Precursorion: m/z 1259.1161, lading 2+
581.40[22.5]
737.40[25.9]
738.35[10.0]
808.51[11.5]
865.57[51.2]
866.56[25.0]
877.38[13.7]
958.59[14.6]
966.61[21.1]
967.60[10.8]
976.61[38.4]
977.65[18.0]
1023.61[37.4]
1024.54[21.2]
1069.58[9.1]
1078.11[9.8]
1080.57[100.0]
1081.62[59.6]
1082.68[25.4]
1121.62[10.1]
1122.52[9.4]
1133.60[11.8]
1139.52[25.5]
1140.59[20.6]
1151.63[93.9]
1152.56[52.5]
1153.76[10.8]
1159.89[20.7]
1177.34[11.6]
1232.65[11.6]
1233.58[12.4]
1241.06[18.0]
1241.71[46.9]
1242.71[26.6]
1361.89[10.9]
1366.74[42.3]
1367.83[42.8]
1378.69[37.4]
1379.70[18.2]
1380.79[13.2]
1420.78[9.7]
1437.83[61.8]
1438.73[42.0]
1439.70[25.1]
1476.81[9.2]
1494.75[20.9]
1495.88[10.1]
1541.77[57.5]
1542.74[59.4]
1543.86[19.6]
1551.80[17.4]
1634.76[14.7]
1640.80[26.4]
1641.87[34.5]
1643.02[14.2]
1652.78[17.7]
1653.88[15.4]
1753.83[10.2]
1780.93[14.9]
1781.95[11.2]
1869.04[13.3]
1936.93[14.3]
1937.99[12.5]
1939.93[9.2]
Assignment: AQYASGADIVYQVAGGTGAGVFSEAK
Match confidence: 99%
PTMs: none
Calculated mass: 2516.2183 Da
Explained intensity: 82%
Measured neutral mass: 2516.218 Da
Specificity: one end was not made by the enzyme
Order taken from the database: A1-Q2, A4-G6, Q12-V13, G20-V21, F22-K26
Annotation:
581.40[22.5] "y5"
737.40[25.9] "y7"
738.35[10.0] "y7 M+1"
808.51[11.5] "y8"
865.57[51.2] "y9"
866.56[25.0] "y9 M+1"
877.38[13.7] "b9"
958.59[14.6] "b10-18"
966.61[21.1] "y10"
967.60[10.8] "y10 M+1"
976.61[38.4] "b10"
977.65[18.0] "b10 M+1"
1023.61[37.4] "y11"
1024.54[21.2] "y11 M+1"
1069.58[9.1] "unassigned"
1078.11[9.8] "y23^2"
1080.57[100.0] "y12"
1081.62[59.6] "y12 M+1"
1082.68[25.4] "unassigned"
1121.62[10.1] "b11-18"
1122.52[9.4] "unassigned"
1133.60[11.8] "y13-18"
1139.52[25.5] "b11"
1140.59[20.6] "b11 M+1"
1151.63[93.9] "y13"
1152.56[52.5] "y13 M+1"
1153.76[10.8] "unassigned"
1159.89[20.7] "y24^2"
1177.34[11.6] "unassigned"
1232.65[11.6] "y14-18"
1233.58[12.4] "unassigned"
1241.06[18.0] "unassigned"
1241.71[46.9] "unassigned"
1242.71[26.6] "unassigned"
1361.89[10.9] "unassigned"
1366.74[42.3] "b13"
1367.83[42.8] "b13 M+1"
1378.69[37.4] "y15"
1379.70[18.2] "y15 M+1"
1380.79[13.2] "unassigned"
1420.78[9.7] "b14-17"
1437.83[61.8] "b14"
1438.73[42.0] "b14 M+1"
1439.70[25.1] "unassigned"
1476.81[9.2] "b15-18"
1494.75[20.9] "b15"
1495.88[10.1] "b15 M+1"
1541.77[57.5] "y16"
1542.74[59.4] "y16 M+1"
1543.86[19.6] "unassigned"
1551.80[17.4] "b16"
1634.76[14.7] "b17-18"
1640.80[26.4] "y17"
1641.87[34.5] "unassigned"
1643.02[14.2] "unassigned"
1652.78[17.7] "b17"
1653.88[15.4] "b17 M+1"
1753.83[10.2] "y18"
1780.93[14.9] "b19"
1781.95[11.2] "b19 M+1"
1869.04[13.3] "y19"
1936.93[14.3] "b21"
1937.99[12.5] "b21 M+1"
1939.93[9.2] "y20"

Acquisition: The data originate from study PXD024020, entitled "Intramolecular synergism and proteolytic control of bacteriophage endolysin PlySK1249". Species in the dataset: Streptococcus agalactiae FSL S3-026 and Streptococcus dysgalactiae subsp. equisimilis SK1249. The digesting enzyme was trypsin. Fragment masses are of low resolution, good to about 0.5 m/z.